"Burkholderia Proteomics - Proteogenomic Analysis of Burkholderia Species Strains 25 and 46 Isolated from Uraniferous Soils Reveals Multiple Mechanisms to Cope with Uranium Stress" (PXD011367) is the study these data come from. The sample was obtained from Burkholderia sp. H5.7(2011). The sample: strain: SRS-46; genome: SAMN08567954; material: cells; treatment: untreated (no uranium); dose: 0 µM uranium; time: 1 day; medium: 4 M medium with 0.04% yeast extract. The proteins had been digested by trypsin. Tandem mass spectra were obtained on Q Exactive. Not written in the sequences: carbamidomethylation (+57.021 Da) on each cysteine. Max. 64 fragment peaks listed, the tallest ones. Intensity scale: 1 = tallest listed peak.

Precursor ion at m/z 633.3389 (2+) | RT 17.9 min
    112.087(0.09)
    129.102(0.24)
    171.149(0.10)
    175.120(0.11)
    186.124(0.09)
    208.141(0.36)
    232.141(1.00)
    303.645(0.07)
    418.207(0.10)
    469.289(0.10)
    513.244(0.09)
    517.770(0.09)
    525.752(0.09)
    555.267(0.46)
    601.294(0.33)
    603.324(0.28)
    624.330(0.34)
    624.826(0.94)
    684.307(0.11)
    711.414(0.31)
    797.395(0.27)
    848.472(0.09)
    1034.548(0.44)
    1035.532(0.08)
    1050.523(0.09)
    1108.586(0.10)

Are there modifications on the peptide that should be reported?
None.

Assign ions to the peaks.
y(1) +R 175.120, y(2) +G 232.141, y(4) +GE 418.207, y(5) +H 555.267, y(6) +E 684.307, y(7) +I 797.395, b(4) 469.289, b(6) +IE 711.414, b(7) +H 848.472, b(9) +GE 1034.548, b(9)^2 517.770, y(9)-NH3 1050.523, y(9)-NH3^2 525.752, a(2) 171.149, precursor-H2O^2 624.330, precursor-NH3^2 624.826, immonium R-NH3 112.087

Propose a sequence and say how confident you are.
1. VVNRIEHGEGR [0.99]

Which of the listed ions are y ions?
y1, y2, y4, y5, y6 and y7.

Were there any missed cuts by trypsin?
1: after R4.

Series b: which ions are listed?
b4, b6, b7 and b9.